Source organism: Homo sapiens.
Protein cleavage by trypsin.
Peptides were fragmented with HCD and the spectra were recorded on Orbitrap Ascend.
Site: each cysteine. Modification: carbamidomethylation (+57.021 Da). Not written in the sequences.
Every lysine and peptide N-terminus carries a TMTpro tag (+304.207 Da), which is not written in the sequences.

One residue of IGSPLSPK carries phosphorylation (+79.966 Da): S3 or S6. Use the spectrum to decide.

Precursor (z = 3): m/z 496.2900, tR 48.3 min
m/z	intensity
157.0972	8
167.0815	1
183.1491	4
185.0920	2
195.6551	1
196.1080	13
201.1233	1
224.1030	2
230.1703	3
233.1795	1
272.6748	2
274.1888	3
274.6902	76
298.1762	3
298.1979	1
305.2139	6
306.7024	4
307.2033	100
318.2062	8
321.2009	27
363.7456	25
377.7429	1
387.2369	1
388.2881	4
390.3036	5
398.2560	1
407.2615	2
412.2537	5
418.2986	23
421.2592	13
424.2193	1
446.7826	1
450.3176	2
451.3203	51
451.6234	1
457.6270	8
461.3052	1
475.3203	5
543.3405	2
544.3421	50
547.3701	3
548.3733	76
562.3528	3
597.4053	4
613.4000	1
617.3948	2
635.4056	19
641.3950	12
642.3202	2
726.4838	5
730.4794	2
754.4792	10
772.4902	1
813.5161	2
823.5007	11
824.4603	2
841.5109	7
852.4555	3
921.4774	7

The modification must be on S3, not on S6, to fit y3(2+) at 318.2062, y3 at 635.4056 and b5 at 852.4555. Site: S3. Peptide: IGS[Phospho]PLSPK.

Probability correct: 0.99
Fragment assignments: y2 = 548.3733, y2(2+) = 274.6902, y1 = 451.3203, b3-H3PO4 = 544.3421, b1 = 418.2986, y3 = 635.4056, b4-H3PO4 = 641.3950, b5-H3PO4 = 754.4792, int SP-CO = 157.0972, y3(2+) = 318.2062, b6-H3PO4 = 841.5109, b6-H2O = 921.4774, tag ion = 305.2139, b2 = 475.3203, a1 = 390.3036, b5 = 852.4555, int PLS = 298.1762, a5 = 824.4603, b3 = 642.3202, int SP = 185.0920, y3-H2O = 617.3948, y4-H2O = 730.4794, int SP-H2O = 167.0815, int LS = 201.1233